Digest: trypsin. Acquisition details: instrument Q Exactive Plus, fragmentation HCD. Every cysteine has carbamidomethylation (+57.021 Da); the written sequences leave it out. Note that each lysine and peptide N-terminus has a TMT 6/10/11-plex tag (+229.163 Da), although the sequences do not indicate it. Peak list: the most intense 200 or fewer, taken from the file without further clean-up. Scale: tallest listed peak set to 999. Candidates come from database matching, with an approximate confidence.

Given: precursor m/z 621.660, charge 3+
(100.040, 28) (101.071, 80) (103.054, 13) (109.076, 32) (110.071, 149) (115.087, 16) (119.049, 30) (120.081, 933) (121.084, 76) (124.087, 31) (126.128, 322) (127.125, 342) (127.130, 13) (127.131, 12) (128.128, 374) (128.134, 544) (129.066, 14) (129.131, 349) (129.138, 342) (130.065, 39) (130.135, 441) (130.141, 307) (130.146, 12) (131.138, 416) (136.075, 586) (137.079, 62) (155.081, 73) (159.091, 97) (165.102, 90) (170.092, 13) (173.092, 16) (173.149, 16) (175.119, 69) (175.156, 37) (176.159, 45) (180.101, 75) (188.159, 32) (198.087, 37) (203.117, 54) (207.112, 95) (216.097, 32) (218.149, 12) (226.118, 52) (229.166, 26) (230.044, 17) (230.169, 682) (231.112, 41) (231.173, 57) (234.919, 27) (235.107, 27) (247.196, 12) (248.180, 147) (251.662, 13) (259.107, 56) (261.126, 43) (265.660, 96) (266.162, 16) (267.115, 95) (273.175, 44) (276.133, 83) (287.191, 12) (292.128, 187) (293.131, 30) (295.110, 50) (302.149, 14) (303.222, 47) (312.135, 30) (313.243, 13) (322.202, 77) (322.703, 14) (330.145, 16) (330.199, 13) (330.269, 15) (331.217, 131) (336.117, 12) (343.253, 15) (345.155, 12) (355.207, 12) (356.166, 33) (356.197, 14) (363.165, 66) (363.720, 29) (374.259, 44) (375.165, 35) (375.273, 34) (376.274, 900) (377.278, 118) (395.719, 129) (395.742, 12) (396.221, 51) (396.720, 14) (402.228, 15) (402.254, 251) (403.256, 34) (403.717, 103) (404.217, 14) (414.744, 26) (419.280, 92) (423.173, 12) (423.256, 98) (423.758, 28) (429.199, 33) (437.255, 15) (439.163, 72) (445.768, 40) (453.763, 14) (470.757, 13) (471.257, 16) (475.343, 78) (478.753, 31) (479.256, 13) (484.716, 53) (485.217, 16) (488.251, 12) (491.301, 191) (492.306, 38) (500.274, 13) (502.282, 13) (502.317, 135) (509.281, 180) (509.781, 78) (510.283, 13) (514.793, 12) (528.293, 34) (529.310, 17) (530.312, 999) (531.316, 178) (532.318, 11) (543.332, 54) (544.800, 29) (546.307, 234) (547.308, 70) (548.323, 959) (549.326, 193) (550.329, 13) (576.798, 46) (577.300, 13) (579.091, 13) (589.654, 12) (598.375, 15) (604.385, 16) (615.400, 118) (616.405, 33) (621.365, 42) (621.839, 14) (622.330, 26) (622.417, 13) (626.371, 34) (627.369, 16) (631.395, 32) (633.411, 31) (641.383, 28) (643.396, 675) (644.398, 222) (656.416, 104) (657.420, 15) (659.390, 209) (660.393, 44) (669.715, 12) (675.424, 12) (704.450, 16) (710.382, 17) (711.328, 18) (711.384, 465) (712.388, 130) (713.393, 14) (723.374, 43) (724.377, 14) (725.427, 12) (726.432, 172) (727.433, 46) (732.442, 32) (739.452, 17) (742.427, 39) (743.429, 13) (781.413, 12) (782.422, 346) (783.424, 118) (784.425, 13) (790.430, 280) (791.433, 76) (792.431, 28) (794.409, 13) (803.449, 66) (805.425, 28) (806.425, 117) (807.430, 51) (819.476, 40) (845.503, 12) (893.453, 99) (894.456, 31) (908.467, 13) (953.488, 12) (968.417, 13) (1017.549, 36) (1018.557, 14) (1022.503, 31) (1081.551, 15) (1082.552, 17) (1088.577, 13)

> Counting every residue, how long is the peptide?
It contains 12 residues.

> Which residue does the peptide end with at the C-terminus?
Lysine (K)

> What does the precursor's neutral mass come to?
Computed: 1861.958 Da. Method: (m/z − 1.00728) × 3.

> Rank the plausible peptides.
TAQIM[Dioxidation]FQAYGDK [highly likely, 90%]

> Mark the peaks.
376.274 -> y1 | 491.301 -> y2 | 548.323 -> y3 | 711.384 -> y4 | 356.197 -> y4 2+ | 782.422 -> y5 | 331.217 -> b1 | 402.254 -> b2 | 530.312 -> b3 | 643.396 -> b4 | 806.425 -> b5 | 953.488 -> b6 | 1081.551 -> b7 | 265.660 -> y3-H2O 2+ | 893.453 -> y6-NH3 | 626.371 -> b4-NH3 | 303.222 -> a1 | 374.259 -> a2 | 502.317 -> a3 | 615.400 -> a4 | 207.112 -> int. AY-CO | 235.107 -> int. AY | 276.133 -> int. FQ | 292.128 -> int. AYG | 336.117 -> int. YGD | 363.165 -> int. QAY | 439.163 -> int. M[Dioxidation]FQ | 101.071 -> imm(Q) | 120.081 -> imm(F) | 136.075 -> imm(Y) | 230.169 -> cleaved tag | 126.128 -> reporter ion | 127.125 -> reporter ion | 127.130 -> reporter ion | 127.131 -> reporter ion | 128.128 -> reporter ion | 128.134 -> reporter ion | 129.131 -> reporter ion | 129.138 -> reporter ion | 130.135 -> reporter ion | 130.141 -> reporter ion | 130.146 -> reporter ion | 131.138 -> reporter ion | 121.084 -> imm(F) isotope | 137.079 -> imm(Y) isotope | 231.173 -> cleaved tag isotope | 266.162 -> y3-H2O 2+ isotope | 293.131 -> int. AYG isotope | 377.278 -> y1 isotope | 403.256 -> b2 isotope | 492.306 -> y2 isotope | 531.316 -> b3 isotope | 532.318 -> b3 2nd isotope | 549.326 -> y3 isotope | 550.329 -> y3 2nd isotope | 616.405 -> a4 isotope | 627.369 -> b4-NH3 isotope | 644.398 -> b4 isotope | 712.388 -> y4 isotope | 713.393 -> y4 2nd isotope | 783.424 -> y5 isotope | 784.425 -> y5 2nd isotope | 807.430 -> b5 isotope | 894.456 -> y6-NH3 isotope | 1082.552 -> b7 isotope

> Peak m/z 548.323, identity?
m/z 548.323 is labelled y3, which refers to the last 3 residues (GDK), charge 1+.